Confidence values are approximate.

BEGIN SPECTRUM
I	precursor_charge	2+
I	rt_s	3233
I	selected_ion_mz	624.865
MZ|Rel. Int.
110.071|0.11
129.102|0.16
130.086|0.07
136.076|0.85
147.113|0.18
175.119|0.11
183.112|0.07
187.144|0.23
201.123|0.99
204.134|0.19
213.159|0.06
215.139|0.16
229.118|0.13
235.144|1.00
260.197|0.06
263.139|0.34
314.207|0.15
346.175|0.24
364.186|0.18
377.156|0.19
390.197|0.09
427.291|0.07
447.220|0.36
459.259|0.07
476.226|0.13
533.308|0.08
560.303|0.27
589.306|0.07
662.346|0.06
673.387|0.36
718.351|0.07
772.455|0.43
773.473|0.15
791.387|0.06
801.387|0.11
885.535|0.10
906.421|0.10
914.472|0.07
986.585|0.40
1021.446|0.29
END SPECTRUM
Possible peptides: {"YVTIVLLGNEK": 0.99}
Mods: none; Formula: C58H97N13O17; Theoretical neutral mass: 1247.7125 Da; Intensity explained: 78%; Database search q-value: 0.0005; Order taken from the database: Y1-V2, N9-E10
Annotated peaks:
129.102	y1-18
130.086	y1-17
136.076	imm(Y)
147.113	y1
183.112	internal-VT-18
187.144	internal-TI-28
201.123	internal-VT
213.159	internal-IV
215.139	internal-TI
235.144	a2
263.139	b2
314.207	internal-VTI
346.175	b3-18
364.186	b3
390.197	y3
427.291	internal-TIVL
447.220	y4
459.259	b4-18
560.303	y5
673.387	y6
772.455	y7
885.535	y8
986.585	y9

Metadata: Organism(s): Xenopus laevis. Proteins were subjected to digestion with trypsin. Source instrument: Q Exactive Plus.